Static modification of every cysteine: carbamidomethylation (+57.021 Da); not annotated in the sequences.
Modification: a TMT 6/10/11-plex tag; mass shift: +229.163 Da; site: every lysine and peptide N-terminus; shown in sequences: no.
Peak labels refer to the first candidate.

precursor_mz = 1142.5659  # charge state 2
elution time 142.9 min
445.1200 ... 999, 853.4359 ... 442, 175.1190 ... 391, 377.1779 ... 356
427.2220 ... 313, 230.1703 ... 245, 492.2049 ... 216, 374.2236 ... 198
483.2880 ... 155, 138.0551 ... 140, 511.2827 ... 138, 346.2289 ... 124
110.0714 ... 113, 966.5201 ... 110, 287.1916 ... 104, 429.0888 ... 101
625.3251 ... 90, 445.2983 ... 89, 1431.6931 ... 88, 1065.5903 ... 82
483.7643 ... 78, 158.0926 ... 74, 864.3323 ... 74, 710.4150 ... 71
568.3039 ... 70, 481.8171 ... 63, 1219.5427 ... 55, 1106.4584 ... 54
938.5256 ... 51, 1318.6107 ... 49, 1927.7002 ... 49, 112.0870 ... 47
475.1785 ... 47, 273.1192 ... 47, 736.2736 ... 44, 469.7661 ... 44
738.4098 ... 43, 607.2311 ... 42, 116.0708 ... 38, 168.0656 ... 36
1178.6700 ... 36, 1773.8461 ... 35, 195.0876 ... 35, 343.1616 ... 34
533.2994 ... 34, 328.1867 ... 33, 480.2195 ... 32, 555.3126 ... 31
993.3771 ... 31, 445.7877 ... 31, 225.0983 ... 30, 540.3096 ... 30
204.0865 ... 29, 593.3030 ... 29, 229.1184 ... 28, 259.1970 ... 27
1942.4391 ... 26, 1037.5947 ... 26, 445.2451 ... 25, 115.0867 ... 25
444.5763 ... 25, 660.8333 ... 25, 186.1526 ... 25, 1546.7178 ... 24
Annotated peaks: 175.1190 [y(1) +R]; 377.1779 [y(3) +SD]; 492.2049 [y(4) +D]; 607.2311 [y(5) +D]; 736.2736 [y(6) +E]; 864.3323 [y(7) +Q]; 993.3771 [y(8) +E]; 1106.4584 [y(9) +I]; 1219.5427 [y(10) +I]; 1318.6107 [y(11) +V]; 1431.6931 [y(12) +I]; 1546.7178 [y(13) +D]; 1773.8461 [y(16) +GGL]; 287.1916 [b(1) +G]; 374.2236 [b(2) +S]; 511.2827 [b(3) +H]; 568.3039 [b(4) +G]; 625.3251 [b(5) +G]; 738.4098 [b(6) +L]; 853.4359 [b(7) +D]; 966.5201 [b(8) +I]; 1065.5903 [b(9) +V]; 533.2994 [b(9)^2]; 1178.6700 [b(10) +I]; 158.0926 [y(1)-NH3]; 273.1192 [y(2)-NH3]; 475.1785 [y(4)-NH3]; 259.1970 [a(1)]; 346.2289 [a(2)]; 483.2880 [a(3)]; 540.3096 [a(4)]; 710.4150 [a(6)]; 938.5256 [a(8)]; 1037.5947 [a(9)]; 195.0876 [internal-HG]; 225.0983 [internal-SH]; 229.1184 [internal-LD]; 328.1867 [internal-DIV]; 343.1616 [internal-GGLD]; 110.0714 [immonium H]; 112.0870 [immonium R-NH3]; 230.1703 [cleaved tag]
Likeliest peptide: GSHGGLDIVIIEQEDDSDR 99%
Mass error: -0.4 ppm; Backbone bonds with an ion: 17 of 18; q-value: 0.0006; Protein's organism: Homo sapiens; Cleavage: one end was not made by the enzyme

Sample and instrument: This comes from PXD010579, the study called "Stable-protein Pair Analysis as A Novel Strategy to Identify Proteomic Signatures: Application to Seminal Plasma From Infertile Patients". The sample was sourced from Homo sapiens. Cell-free seminal plasma; reduction with TCEP, alkylation with IAA, acetone precipitation, trypsin digestion; TMT 10-plex labelling, C18 clean-up; nano-LC C18 320 min gradient on LTQ-Orbitrap Velos, positive mode, top-50 HCD MS2. Sample conditions: material: seminal plasma. Protease used: trypsin. Measured on LTQ Orbitrap Velos (HCD).